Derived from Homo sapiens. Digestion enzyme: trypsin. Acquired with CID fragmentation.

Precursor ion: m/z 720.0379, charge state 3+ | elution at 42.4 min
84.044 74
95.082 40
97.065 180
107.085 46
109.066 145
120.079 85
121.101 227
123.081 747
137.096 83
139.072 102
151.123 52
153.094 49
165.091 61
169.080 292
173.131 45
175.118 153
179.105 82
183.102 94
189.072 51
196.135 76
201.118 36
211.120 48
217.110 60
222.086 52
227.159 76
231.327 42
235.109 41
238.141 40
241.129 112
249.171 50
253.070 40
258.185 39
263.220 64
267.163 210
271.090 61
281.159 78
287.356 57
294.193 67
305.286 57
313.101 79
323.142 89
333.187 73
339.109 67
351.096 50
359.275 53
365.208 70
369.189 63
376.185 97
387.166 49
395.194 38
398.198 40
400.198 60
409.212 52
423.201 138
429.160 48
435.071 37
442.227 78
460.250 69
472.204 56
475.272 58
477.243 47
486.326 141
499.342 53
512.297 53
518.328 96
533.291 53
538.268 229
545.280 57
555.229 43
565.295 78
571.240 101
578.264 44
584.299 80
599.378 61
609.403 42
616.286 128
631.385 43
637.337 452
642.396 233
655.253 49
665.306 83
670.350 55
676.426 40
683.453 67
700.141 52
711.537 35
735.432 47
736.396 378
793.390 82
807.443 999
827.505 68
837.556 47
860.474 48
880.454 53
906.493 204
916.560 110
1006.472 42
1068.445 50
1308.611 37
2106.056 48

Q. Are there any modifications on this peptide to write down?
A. Yes, the following: trioxidation on C7 and oxidation on M10.

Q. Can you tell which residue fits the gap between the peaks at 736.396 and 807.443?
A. A difference of 71.047 is observed; it matches alanine (A), residue mass 71.037.

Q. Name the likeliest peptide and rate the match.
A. KPFLGVC[+47.9847]LGM[+15.9949]QLAVVEFSR
How sure: 90%

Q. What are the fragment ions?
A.
175.118 → y1
409.212 → y3
538.268 → y4
637.337 → y5
736.396 → y6
807.443 → y7
642.396 → b6
793.390 → b7
906.493 → b8
376.185 → internal VEF
84.044 → imm. E-H2O
120.079 → imm. F

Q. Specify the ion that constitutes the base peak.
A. For m/z 807.443, the assignment is y7: the last 7 residues (AVVEFSR), charge 1+.

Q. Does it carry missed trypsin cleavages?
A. It has none.